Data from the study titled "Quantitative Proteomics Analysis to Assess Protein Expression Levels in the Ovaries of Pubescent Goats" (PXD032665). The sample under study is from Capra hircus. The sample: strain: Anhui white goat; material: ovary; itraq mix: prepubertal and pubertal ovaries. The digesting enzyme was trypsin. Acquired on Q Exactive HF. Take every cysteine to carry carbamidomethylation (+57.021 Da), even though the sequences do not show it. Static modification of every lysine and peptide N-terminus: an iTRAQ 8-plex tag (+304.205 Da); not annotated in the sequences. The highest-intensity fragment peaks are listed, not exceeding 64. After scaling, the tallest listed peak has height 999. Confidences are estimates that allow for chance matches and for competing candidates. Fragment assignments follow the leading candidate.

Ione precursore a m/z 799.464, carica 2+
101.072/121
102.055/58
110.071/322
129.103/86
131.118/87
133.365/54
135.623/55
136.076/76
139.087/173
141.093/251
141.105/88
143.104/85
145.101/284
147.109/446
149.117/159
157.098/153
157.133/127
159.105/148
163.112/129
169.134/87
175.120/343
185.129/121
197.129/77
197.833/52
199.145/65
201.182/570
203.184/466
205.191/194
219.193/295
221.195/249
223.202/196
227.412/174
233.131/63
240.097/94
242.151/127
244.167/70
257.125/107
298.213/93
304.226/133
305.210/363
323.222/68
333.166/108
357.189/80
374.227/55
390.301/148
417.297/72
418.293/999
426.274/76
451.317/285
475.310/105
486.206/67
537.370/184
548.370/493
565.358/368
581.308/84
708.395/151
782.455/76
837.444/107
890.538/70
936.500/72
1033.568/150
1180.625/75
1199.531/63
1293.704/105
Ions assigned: imm. E = 102.055; intact tag = 305.210; a1 = 390.301; b1 = 418.293; y1 = 451.317; a2 = 537.370; y2 = 548.370; b2 = 565.358; y3 = 708.395; y4 = 837.444; b5 = 890.538; y5 = 936.500; y6 = 1033.568; y7 = 1180.625
Proposed peptide: LFPVECPK, 0.99
Modifications: only the fixed ones
Calculated mass: 1596.9159 Da
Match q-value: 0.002
Neutral mass: 1596.913 Da
Order taken from the database: none